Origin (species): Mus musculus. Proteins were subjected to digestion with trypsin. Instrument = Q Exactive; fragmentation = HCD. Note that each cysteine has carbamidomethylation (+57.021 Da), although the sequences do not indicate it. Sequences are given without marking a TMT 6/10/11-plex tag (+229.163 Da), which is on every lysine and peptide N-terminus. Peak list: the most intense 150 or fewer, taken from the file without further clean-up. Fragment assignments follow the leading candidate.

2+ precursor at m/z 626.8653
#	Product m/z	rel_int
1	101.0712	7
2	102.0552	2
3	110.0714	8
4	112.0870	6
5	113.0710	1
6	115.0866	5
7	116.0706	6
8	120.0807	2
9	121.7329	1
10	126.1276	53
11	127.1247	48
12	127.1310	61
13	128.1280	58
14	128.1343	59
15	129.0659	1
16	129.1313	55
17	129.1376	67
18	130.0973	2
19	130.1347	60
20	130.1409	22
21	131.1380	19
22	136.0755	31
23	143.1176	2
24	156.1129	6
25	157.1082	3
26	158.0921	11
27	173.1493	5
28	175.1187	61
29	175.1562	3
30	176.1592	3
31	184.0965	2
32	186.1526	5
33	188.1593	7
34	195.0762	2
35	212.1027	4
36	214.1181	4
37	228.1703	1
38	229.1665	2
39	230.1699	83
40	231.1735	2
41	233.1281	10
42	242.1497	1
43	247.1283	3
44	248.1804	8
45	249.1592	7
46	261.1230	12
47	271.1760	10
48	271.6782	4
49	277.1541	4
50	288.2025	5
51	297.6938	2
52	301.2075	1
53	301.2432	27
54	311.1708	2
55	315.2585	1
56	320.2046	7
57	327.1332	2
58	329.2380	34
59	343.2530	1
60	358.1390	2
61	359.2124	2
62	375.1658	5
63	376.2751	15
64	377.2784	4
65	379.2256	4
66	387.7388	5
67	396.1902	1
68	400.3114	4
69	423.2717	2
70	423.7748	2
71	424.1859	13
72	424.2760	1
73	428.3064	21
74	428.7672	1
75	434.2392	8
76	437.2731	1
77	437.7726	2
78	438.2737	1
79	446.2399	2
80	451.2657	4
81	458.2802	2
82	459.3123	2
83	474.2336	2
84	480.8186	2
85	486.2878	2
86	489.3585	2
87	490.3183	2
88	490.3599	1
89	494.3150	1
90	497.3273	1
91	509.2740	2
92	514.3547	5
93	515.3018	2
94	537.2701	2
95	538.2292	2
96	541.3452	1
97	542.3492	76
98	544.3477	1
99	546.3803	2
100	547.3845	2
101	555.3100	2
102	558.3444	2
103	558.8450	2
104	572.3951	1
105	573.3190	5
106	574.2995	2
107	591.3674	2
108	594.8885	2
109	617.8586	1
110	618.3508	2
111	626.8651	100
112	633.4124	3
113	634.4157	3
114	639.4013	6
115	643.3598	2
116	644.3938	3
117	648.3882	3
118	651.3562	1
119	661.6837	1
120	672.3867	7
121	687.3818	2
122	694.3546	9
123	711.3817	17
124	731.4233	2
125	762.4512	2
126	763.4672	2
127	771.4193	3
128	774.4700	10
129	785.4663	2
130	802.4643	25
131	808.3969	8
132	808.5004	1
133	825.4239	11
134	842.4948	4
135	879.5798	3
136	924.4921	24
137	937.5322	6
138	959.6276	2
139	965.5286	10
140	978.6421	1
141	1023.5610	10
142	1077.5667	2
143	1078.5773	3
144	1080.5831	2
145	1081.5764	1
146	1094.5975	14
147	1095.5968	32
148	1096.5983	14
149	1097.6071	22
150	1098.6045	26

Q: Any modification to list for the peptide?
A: Negative.

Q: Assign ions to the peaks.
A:
| m/z | ion |
|---|---|
| 112.09 | imm R-NH3 |
| 126.13 | tag reporter |
| 127.12 | tag reporter |
| 127.13 | tag reporter |
| 128.13 | tag reporter |
| 128.13 | tag reporter |
| 129.13 | tag reporter |
| 129.14 | tag reporter |
| 130.13 | tag reporter |
| 130.14 | tag reporter |
| 131.14 | tag reporter |
| 136.08 | imm Y |
| 157.11 | y1-H2O+ |
| 158.09 | y1-NH3+ |
| 175.12 | y1+ |
| 212.10 | internal NP |
| 214.12 | internal VN |
| 230.17 | whole tag |
| 231.17 | whole tag isotope |
| 233.13 | internal PY-CO |
| 249.16 | internal YL-CO |
| 261.12 | internal PY |
| 271.18 | y2-NH3+ |
| 277.15 | internal YL |
| 288.20 | y2+ |
| 301.24 | a1+ |
| 311.17 | internal VNP |
| 327.13 | internal YY |
| 329.24 | b1+ |
| 375.17 | internal NPY |
| 400.31 | a2+ |
| 424.19 | internal PYY |
| 428.31 | b2+ |
| 434.24 | y3-NH3+ |
| 451.27 | y3+ |
| 474.23 | internal VNPY |
| 514.35 | a3+ |
| 537.27 | internal PYYL |
| 538.23 | internal NPYY |
| 542.35 | b3+ |
| 617.86 | prec-H2O++ |
| 618.35 | prec-NH3++ |
| 626.87 | prec++ |
| 639.40 | b4+ |
| 694.35 | y5-NH3+ |
| 711.38 | y5+ |
| 774.47 | a5+ |
| 802.46 | b5+ |
| 808.40 | y6-NH3+ |
| 825.42 | y6+ |
| 924.49 | y7+ |
| 937.53 | a6+ |
| 965.53 | b6+ |

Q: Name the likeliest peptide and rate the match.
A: VVNPYYLR
ID confidence: firm
Alternatives: n/a

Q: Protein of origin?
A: 5'-AMP-activated protein kinase catalytic subunit alpha-1 (Prkaa1, Q5EG47), residues 437 to 444.